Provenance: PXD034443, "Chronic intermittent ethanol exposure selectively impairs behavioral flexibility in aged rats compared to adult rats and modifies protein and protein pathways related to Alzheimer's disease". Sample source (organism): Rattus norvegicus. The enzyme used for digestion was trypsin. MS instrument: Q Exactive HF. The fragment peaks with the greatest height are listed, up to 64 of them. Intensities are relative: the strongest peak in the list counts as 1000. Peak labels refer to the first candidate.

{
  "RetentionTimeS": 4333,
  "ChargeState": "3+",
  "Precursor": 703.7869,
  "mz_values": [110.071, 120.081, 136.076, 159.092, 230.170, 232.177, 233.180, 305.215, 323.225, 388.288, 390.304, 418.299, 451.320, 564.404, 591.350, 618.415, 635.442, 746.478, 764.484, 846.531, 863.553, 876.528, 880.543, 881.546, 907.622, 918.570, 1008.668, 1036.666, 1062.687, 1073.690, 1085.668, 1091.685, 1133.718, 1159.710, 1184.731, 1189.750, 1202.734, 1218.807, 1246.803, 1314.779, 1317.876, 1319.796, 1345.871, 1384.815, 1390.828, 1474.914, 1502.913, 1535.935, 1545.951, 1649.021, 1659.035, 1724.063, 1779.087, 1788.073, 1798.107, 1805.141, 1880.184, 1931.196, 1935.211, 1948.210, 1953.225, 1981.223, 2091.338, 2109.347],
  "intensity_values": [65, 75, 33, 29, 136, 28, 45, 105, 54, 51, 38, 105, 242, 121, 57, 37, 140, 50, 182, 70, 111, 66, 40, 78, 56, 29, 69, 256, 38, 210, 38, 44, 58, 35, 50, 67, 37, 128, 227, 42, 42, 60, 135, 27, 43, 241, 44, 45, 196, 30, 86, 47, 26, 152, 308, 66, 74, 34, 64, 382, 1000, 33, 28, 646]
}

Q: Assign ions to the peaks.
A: 2109.347 is precursor+, 1036.666 is b4+, 451.320 is y1+, 1474.914 is b8+, 1246.803 is b6+, 1073.690 is y7+, 1545.951 is b9+, 764.484 is y4+, 635.442 is y3+, 1345.871 is b7+, 1218.807 is a6+, 564.404 is y2+, 863.553 is y5+, 418.299 is b1+, 305.215 is tag ion, 1659.035 is b10+, 846.531 is y10++, 1008.668 is a4+, 1133.718 is b5+, 907.622 is b3+, 746.478 is y4-H2O+, 1184.731 is y8-H2O+, 1317.876 is a7+, 390.304 is a1+, 618.415 is y3-NH3+, 1202.734 is y8+

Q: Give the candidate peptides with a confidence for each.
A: [TMTpro]-LGK[TMTpro]EPLVEALK[TMTpro], probability 0.99

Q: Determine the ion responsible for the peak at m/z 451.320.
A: m/z 451.320 is identified as y1+, representing the last residue (K), charge 1+.